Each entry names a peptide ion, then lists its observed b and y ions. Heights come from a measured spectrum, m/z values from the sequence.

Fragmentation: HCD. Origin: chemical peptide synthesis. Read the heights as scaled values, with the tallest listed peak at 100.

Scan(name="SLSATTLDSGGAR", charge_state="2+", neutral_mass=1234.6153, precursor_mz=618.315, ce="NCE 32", data=[(175.119, 10, "y1"), (201.123, 58, "b2"), (288.155, 23, "b3"), (303.178, 3, "y3"), (359.193, 4, "b4"), (360.199, 11, "y4"), (439.222, 3, "y9^2"), (447.231, 60, "y5"), (460.240, 3, "b5"), (562.258, 75, "y6"), (675.342, 64, "y7"), (776.390, 92, "y8"), (877.437, 94, "y9"), (948.474, 40, "y10"), (1035.506, 100, "y11")])

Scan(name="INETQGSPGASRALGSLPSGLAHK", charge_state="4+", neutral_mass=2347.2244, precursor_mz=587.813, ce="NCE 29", data=[(147.113, 12, "y1"), (228.134, 25, "b2"), (284.172, 9, "y2"), (355.209, 100, "y3"), (357.177, 13, "b3"), (411.745, 2, "y8^2"), (458.225, 7, "b4"), (525.314, 14, "y5"), (540.314, 34, "y11^2"), (586.283, 7, "b5"), (612.346, 27, "y6"), (631.010, 4, "y20^3"), (635.313, 6, "b13^2"), (643.305, 5, "b6"), (664.692, 5, "y21^3"), (691.855, 3, "b14^2"), (697.399, 5, "y14^2"), (709.399, 82, "y7"), (720.365, 6, "b15^2"), (730.337, 9, "b7"), (761.428, 22, "y16^2"), (763.882, 13, "b16^2"), (809.955, 68, "y17^2"), (820.424, 3, "b17^2"), (822.483, 3, "y8"), (853.471, 7, "y18^2"), (881.982, 29, "y19^2"), (946.011, 5, "y20^2"), (966.537, 4, "y10"), (996.535, 3, "y21^2"), (997.519, 4, "b21^2")])

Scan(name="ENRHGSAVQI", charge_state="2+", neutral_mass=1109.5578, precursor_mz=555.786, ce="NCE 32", data=[(132.102, 6, "y1"), (260.160, 21, "y2"), (297.641, 3, "b5^2"), (341.157, 23, "b6^2"), (359.229, 3, "y3"), (376.675, 79, "b7^2"), (400.194, 11, "b3"), (426.210, 44, "b8^2"), (490.239, 41, "b9^2"), (537.253, 8, "b4"), (594.274, 6, "b5"), (681.306, 9, "b6"), (711.378, 2, "y7"), (752.343, 58, "b7"), (851.412, 100, "b8"), (867.480, 2, "y8"), (979.470, 12, "b9")])

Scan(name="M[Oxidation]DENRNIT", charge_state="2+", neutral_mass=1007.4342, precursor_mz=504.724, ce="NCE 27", data=[(120.066, 43, "y1"), (233.150, 10, "y2"), (263.070, 35, "b2"), (331.632, 5, "b5^2"), (388.653, 73, "b6^2"), (392.112, 15, "b3"), (445.195, 42, "b7^2"), (503.294, 6, "y4"), (617.337, 33, "y5"), (662.256, 7, "b5"), (746.379, 32, "y6"), (776.299, 100, "b6"), (861.406, 35, "y7"), (889.383, 23, "b7")])